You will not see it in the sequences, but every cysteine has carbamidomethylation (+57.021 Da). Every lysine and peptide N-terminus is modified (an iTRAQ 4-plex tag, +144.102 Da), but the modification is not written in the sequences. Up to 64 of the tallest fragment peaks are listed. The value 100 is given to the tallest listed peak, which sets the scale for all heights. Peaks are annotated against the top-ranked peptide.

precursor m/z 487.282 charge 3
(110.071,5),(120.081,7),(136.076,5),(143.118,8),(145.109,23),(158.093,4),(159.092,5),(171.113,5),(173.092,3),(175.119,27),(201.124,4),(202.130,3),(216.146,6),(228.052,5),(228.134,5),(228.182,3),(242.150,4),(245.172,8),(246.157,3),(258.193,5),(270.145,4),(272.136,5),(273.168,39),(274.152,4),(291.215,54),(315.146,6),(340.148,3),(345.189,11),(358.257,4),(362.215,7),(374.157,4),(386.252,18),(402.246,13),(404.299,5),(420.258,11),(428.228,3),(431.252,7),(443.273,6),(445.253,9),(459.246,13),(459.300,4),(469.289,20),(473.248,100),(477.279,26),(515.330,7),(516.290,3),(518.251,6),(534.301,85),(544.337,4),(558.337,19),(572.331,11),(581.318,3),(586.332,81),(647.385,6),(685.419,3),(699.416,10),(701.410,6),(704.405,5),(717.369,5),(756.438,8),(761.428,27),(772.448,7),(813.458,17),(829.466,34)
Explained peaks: 291.215 is y1 +K; 420.258 is y2 +E; 477.279 is y3 +G; 534.301 is y4 +G; 647.385 is y5 +L; 704.405 is y6 +G; 761.428 is y7 +G; 216.146 is b1 +A; 345.189 is b2 +E; 473.248 is b3 +Q; 586.332 is b4 +L; 699.416 is b5 +I; 756.438 is b6 +G; 813.458 is b7 +G; 402.246 is y2-18; 516.290 is y4-18; 445.253 is a3; 558.337 is a4; 143.118 is internal IG-28; 171.113 is internal IG; 228.134 is internal IGG; 242.150 is internal QL; 145.109 is intact tag
Peptide call: AEQLIGGLGGEK (prob. 99%)
Mods: only the fixed ones
Monoisotopic mass: 1458.8286 Da
Explained intensity: 62%
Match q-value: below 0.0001
Residues whose order the peaks leave open: none

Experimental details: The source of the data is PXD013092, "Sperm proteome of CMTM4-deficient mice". The biological material was derived from Mus musculus. Recorded for this sample: material: sperm; itraq mix: Cmtm4 knockout and wild type. Protease for the digest: trypsin. Measured on Q Exactive.